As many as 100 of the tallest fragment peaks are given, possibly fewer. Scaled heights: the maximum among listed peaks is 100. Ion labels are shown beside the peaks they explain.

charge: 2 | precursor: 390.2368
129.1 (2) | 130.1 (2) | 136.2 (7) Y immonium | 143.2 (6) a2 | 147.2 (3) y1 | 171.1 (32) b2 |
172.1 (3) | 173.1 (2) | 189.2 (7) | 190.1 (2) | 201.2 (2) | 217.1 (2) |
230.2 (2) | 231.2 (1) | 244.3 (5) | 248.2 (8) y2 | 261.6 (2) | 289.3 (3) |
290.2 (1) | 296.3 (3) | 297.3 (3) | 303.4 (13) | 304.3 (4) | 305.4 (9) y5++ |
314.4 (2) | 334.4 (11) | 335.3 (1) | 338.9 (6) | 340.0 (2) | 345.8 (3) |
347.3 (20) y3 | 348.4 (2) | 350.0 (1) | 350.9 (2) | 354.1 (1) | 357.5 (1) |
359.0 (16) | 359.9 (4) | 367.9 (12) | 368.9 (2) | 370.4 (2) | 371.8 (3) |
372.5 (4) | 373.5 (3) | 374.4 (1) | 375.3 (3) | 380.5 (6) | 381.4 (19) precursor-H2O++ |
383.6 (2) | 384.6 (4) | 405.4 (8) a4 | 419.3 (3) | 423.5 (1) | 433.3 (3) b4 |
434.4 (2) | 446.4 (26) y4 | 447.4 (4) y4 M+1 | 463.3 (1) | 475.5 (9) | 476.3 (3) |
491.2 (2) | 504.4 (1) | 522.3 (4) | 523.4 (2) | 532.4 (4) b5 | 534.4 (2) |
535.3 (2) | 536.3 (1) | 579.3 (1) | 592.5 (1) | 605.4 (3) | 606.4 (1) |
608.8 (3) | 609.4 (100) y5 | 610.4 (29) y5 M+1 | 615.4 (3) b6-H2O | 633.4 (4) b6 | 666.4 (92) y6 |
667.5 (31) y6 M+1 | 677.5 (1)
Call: LGYVVTK, 99%
Modified residues: none; Calculated mass: 778.4589 Da; Mass error: +0.2 ppm; Explained intensity: 67%; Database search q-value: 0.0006; Observed mass: 778.459 Da; Residues the ladder does not order: none

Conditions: Organisms in this study: Bathymodiolus thermophilus and Bathymodiolus azoricus. Protein cleavage by trypsin. The fragment scans are low resolution (about ±0.5 m/z).